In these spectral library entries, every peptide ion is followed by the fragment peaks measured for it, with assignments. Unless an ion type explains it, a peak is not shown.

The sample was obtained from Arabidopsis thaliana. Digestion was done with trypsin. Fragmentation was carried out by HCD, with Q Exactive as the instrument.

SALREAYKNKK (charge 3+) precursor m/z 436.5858
(129.102, 1000)(y1-H2O) (130.086, 171)(y1-NH3) (131.082, 580)(a2) (136.076, 230)(imm. Y) (147.113, 252)(y1) (159.076, 200)(b2)
(389.252, 102)(y3) (430.583, 225)(precursor-H2O+++) (430.910, 99)(precursor-NH3+++) (518.800, 86)(y8++) (566.335, 140)(y9-H2O++) (575.339, 434)(y9++)
(581.323, 111)(b10++) (610.861, 228)(y10++) (628.343, 170)(b6) (791.396, 136)(b7)
Confidence: 0.99

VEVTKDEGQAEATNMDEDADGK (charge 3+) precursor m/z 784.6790
(173.093, 86)(int(AT)) (201.088, 146)(int(AE)) (201.124, 642)(a2) (204.135, 282)(y2) (216.099, 82)(int(TN)) (229.119, 1000)(b2)
(319.162, 150)(y3) (328.188, 143)(b3) (390.199, 186)(y4) (429.237, 83)(b4) (493.745, 116)(b9++) (505.227, 164)(y5)
(529.267, 101)(b10++) (593.785, 105)(b11++) (634.270, 245)(y6) (749.297, 531)(y7) (801.404, 90)(b7) (880.338, 425)(y8)
(977.355, 85)(y9-NH3) (986.483, 191)(b9) (994.381, 473)(y9) (1053.953, 85)(y20-NH3++) (1057.521, 150)(b10) (1062.461, 121)(y20++)
(1078.404, 78)(y10-NH3) (1095.430, 516)(y10) (1148.455, 83)(y11-H2O) (1149.449, 115)(y11-NH3) (1166.467, 387)(y11) (1186.564, 95)(b11)
(1295.511, 137)(y12) (1366.547, 84)(y13)
Confidence: 0.99

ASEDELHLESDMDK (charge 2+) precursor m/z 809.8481
(129.102, 1000)(y1-H2O) (130.086, 234)(y1-NH3) (147.113, 495)(y1) (159.077, 166)(b2) (262.140, 165)(y2) (393.180, 177)(y3)
(595.239, 143)(y5) (724.282, 164)(y6) (782.331, 153)(b7) (837.365, 234)(y7) (895.417, 124)(b8) (956.414, 175)(y8-H2O)
(974.425, 386)(y8) (1087.504, 124)(y9) (1226.520, 134)(b11)
Confidence: 0.99

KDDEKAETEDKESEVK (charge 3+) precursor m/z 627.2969
(130.086, 300)(y1-NH3) (147.113, 433)(y1) (226.119, 120)(b2-H2O) (244.128, 68)(b2) (246.181, 669)(y2) (359.156, 164)(b3)
(417.712, 177)(y7++) (459.213, 55)(b8++) (462.255, 126)(y4) (532.760, 197)(y9++) (573.286, 59)(y5-H2O) (591.298, 234)(y5)
(621.293, 297)(precursor-H2O+++) (621.622, 1000)(precursor-NH3+++) (645.302, 64)(b11++) (696.845, 116)(y12++) (701.306, 58)(b12-NH3++) (709.817, 55)(b12++)
(719.393, 191)(y6) (761.363, 120)(y13++) (808.854, 70)(b14-H2O++) (809.348, 162)(b14-NH3++) (816.373, 55)(b7) (817.855, 265)(b14++)
(818.353, 361)(b14++ M+1) (818.873, 221)(y14++) (834.422, 208)(y7) (867.392, 223)(b15++) (867.888, 296)(y15-NH3++) (876.395, 654)(y15++)
(1064.505, 117)(y9) (1161.483, 61)(b10) (1264.583, 115)(y11)
Confidence: 0.99

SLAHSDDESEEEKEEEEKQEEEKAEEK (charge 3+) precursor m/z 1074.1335
(276.155, 201)(y2) (381.223, 329)(a4) (405.197, 144)(y3) (409.219, 560)(b4) (476.233, 274)(y4) (496.251, 256)(b5)
(611.281, 130)(b6) (726.299, 201)(b7) (862.413, 133)(y7) (1007.427, 611)(y25+++) (1010.960, 153)(y16++) (1051.445, 145)(b18++)
(1068.127, 933)(precursor-H2O+++) (1119.512, 227)(y9) (1183.521, 130)(y19++) (1247.606, 136)(y10) (1248.044, 139)(y20++) (1305.565, 221)(y21++)
(1309.041, 128)(b22++) (1329.494, 206)(b12) (1363.078, 239)(y22++) (1364.061, 277)(b23-H2O++) (1373.074, 153)(b23++) (1376.646, 140)(y11)
(1397.581, 162)(y23-H2O++) (1406.584, 1000)(y23++) (1473.114, 131)(b25++) (1473.617, 261)(b25++ M+1) (1475.112, 218)(y24++)
Confidence: 0.99